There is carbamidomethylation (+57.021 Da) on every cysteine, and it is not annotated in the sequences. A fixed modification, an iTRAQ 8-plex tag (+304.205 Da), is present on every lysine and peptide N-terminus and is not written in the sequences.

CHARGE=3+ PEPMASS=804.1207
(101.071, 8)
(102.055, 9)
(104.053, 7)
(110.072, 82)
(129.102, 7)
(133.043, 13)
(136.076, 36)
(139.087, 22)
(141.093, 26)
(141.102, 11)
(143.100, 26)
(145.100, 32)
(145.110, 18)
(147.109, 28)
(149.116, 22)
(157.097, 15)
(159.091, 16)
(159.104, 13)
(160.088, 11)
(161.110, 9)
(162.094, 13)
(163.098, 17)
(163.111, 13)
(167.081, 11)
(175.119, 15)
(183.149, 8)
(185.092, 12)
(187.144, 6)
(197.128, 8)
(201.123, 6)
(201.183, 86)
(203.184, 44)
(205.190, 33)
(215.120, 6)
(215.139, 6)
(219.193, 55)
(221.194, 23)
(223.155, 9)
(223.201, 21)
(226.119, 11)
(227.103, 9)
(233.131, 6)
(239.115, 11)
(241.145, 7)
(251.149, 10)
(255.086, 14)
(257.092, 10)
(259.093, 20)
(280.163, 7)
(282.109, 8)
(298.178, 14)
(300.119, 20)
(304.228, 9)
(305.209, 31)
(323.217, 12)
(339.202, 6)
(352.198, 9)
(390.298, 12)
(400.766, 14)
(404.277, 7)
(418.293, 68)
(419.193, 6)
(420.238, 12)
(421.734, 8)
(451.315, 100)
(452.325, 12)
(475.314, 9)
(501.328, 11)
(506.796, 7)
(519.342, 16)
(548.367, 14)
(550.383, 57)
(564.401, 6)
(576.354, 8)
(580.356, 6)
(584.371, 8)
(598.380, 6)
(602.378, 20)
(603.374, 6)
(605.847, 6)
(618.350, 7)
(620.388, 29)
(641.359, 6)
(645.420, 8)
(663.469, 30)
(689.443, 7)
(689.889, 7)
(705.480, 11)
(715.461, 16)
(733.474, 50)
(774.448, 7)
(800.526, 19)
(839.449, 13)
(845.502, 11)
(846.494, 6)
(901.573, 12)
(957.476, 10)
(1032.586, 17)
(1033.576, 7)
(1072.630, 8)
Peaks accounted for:
110.072,imm H
133.043,imm C(cam)
282.109,internal-PSD-H2O
300.119,internal-PSD
305.209,tag ion
352.198,internal-LTH
390.298,a1
400.766,y4²⁺
418.293,b1
451.315,y1
501.328,b2-H2O
519.342,b2
550.383,y2
602.378,b3-H2O
620.388,b3
663.469,y3
689.889,y9²⁺
705.480,a4
715.461,b4-H2O
733.474,b4
800.526,y4
839.449,y12²⁺
901.573,y5
1032.586,b7
Call: LTTLPSDFCGLTHLVK
Match probability: 99%
Modifications: only the fixed ones
Elemental formula: C95[13C]14H180N26[15N]2O30S
Precursor mass error: -6.2 ppm
Bonds covered: 10 of 15
Protein: Leucine-rich repeat-containing protein 59 (LRRC59, Q96AG4)
Position in protein: 51-66
Species: Homo sapiens
Neutral mass: 2409.340 Da

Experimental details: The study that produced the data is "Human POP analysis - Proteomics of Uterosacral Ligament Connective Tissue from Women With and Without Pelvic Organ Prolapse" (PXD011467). The origin of the sample is Homo sapiens. Sample details: material: uterosacral ligament connective tissue. The sample was digested using trypsin. Which instrument? Q Exactive.